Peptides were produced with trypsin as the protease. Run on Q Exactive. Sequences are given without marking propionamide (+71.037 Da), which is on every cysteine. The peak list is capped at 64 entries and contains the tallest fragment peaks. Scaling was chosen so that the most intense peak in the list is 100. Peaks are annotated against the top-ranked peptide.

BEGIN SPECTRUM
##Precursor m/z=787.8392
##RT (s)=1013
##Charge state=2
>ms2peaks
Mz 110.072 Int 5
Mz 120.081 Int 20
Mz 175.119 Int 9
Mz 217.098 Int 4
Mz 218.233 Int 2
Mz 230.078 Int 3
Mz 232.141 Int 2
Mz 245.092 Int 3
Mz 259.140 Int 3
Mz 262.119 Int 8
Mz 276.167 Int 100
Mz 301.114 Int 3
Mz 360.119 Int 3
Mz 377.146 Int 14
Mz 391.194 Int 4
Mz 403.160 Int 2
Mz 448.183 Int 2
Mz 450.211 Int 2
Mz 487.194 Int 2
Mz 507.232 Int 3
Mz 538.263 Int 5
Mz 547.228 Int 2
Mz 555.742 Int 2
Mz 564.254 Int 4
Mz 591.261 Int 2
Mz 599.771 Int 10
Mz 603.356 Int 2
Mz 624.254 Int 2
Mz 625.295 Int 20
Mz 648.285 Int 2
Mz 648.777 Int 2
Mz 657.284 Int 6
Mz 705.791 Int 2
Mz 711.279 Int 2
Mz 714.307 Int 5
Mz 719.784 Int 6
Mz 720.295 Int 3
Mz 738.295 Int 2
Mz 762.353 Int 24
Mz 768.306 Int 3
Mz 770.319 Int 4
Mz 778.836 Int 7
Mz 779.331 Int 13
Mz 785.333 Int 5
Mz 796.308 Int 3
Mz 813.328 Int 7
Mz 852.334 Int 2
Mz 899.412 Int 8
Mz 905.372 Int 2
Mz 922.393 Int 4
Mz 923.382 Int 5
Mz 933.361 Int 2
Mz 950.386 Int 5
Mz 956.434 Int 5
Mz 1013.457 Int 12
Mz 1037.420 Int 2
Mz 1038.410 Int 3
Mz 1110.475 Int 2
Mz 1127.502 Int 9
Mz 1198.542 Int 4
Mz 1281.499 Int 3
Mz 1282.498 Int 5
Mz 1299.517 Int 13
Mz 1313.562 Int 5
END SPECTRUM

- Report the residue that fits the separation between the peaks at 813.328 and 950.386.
  For a gap of 137.058, the match is histidine (H), with residue mass 137.059.

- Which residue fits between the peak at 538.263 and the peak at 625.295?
  The residue mass of serine (S) is 87.032, which matches the gap of 87.032.

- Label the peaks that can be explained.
  110.072 Imm-H
120.081 Imm-F
175.119 y1
230.078 internal ND
245.092 b2-17
259.140 y2-17
262.119 b2
276.167 y2
301.114 internal NDA
360.119 b3-17
377.146 b3
391.194 y3
448.183 b4
450.211 y7^2+
487.194 internal HSFD
507.232 y9^2+
538.263 y4
555.742 y10-17^2+
564.254 y10^2+
591.261 y11-17^2+
599.771 y11^2+
625.295 y5
648.285 y12-18^2+
648.777 y12-17^2+
657.284 y12^2+
705.791 y13-17^2+
714.307 y13^2+
762.353 y6
778.836 precursor-18^2+
779.331 precursor-17^2+
785.333 a8
796.308 b8-17
813.328 b8
899.412 y7
922.393 a9
933.361 b9-17
950.386 b9
956.434 y8
1013.457 y9
1037.420 b10
1110.475 y10-17
1127.502 y10
1198.542 y11
1281.499 b12-18
1282.498 b12-17
1299.517 b12
1313.562 y12

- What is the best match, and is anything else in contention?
  FNDANGGHHSFDTR [99%]

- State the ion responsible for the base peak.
  mz=276.167; ion=y2; description=the last 2 residues (TR), charge 1+

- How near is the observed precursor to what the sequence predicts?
  The error is -1.2 ppm, given a calculated m/z of 787.8402.

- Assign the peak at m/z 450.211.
  The peak at m/z 450.211 comes from y7^2+, that is, the last 7 residues (HHSFDTR), charge 2+.

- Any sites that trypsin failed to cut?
  Missed cleavages: none.